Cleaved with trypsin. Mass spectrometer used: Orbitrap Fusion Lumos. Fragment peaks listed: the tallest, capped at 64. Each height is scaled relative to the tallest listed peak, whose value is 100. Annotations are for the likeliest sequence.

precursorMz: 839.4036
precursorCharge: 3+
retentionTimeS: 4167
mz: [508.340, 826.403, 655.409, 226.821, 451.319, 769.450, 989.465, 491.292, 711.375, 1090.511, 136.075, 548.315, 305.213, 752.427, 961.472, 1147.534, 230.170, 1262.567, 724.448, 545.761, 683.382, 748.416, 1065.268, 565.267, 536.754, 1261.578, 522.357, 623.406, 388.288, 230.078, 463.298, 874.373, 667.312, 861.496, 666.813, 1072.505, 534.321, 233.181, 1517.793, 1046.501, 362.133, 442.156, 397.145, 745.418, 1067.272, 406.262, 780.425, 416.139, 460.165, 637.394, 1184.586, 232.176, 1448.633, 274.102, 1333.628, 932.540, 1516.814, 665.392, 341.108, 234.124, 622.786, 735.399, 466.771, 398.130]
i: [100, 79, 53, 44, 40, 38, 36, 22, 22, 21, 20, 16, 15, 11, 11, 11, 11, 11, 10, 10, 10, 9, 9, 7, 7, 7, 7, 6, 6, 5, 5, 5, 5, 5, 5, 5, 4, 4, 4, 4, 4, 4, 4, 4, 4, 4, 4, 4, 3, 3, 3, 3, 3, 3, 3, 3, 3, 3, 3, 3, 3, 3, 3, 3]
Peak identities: 451.319 y1 | 508.340 y2 | 655.409 y3 | 769.450 y4 | 1184.586 y8 | 491.292 b1 | 548.315 b2 | 711.375 b3 | 826.403 b4 | 989.465 b5 | 1090.511 b6 | 1147.534 b7 | 1261.578 b8 | 637.394 y3-H2O | 752.427 y4-NH3 | 1072.505 b6-H2O | 463.298 a1 | 683.382 a3 | 961.472 a5 | 230.078 int N[Deamidated]N | 416.139 int NADN[Deamidated] | 136.075 Imm-Y | 305.213 whole tag
Candidates, best first:
1) [TMTpro]-WGYDYTGNADN[Deamidated]NANFGK[TMTpro] | 65%
2) [TMTpro]-WGYDYTGNADNN[Deamidated]ANFGK[TMTpro] | 25%
Too few site-determining ions to place the modification firmly.